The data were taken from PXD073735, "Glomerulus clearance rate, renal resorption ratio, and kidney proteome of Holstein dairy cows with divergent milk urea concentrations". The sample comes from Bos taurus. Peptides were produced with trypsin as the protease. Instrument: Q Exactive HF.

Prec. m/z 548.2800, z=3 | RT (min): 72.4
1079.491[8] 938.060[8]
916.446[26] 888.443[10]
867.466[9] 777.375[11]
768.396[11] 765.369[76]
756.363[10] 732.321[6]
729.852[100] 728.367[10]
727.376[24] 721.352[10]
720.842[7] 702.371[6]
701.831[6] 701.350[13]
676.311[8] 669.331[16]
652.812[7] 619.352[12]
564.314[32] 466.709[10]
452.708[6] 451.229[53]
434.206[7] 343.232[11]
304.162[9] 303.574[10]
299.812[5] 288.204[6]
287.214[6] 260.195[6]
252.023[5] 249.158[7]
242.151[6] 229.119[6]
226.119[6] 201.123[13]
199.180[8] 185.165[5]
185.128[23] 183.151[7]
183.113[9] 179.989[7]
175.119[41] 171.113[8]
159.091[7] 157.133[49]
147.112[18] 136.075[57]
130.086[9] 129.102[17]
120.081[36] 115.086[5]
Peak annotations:
175.119	y1 +R
304.162	y2 +E
451.229	y3 +F
226.119	y3^2+
564.314	y4 +L
727.376	y5 +Y
652.812	y11^2+
701.350	y12^2+ +P
729.852	y13^2+ +G
765.369	y14^2+ +A
185.128	b2 +LA
242.151	b3 +G
916.446	b10
434.206	y3-NH3
720.842	y13-H2O^2+
756.363	y14-H2O^2+
157.133	a2
171.113	internal-GL
120.081	imm F
136.075	imm Y
Call: LAGPQAGLGEYLFER with a sodium ion in place of a proton (+21.982 Da) (unlocalised), 90%
Observed mass: 1641.818 Da